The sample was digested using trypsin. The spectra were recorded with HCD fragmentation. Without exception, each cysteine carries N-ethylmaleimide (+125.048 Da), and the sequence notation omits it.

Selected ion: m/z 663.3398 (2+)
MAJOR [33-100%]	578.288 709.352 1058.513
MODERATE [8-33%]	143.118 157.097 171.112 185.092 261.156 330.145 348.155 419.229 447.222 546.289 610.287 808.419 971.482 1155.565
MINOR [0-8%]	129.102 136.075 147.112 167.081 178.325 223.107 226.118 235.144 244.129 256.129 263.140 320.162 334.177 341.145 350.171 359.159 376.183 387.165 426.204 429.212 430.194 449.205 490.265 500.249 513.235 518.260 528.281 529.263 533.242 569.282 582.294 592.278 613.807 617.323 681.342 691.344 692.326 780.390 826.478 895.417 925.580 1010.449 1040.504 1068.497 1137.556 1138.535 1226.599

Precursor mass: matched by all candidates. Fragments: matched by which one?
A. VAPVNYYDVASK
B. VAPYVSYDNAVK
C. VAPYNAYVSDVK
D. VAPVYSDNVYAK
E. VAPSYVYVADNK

Option E.

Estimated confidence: 99%
Explained peaks: 147.112 y1; 261.156 y2; 376.183 y3; 447.222 y4; 546.289 y5; 709.352 y6; 808.419 y7; 971.482 y8; 1058.513 y9; 1155.565 y10; 578.288 y10^2+; 1226.599 y11; 613.807 y11^2+; 171.112 b2; 518.260 b5; 617.323 b6; 780.390 b7; 129.102 y1-H2O; 244.129 y2-NH3; 359.159 y3-NH3; 429.212 y4-H2O; 430.194 y4-NH3; 528.281 y5-H2O; 529.263 y5-NH3; 691.344 y6-H2O; 692.326 y6-NH3; 1040.504 y9-H2O; 1137.556 y10-H2O; 1138.535 y10-NH3; 569.282 y10-H2O^2+; 500.249 b5-H2O; 143.118 a2; 490.265 a5; 157.097 internal-PS-CO; 167.081 internal-PS-H2O; 185.092 internal-PS; 235.144 internal-YV-CO; 256.129 internal-APS; 263.140 internal-YV; 330.145 internal-PSY-H2O; 334.177 internal-YVA; 348.155 internal-PSY; 350.171 internal-SYV; 426.204 internal-YVY; 449.205 internal-YVAD; 513.235 internal-SYVY; 610.287 internal-PSYVY; 136.075 immonium Y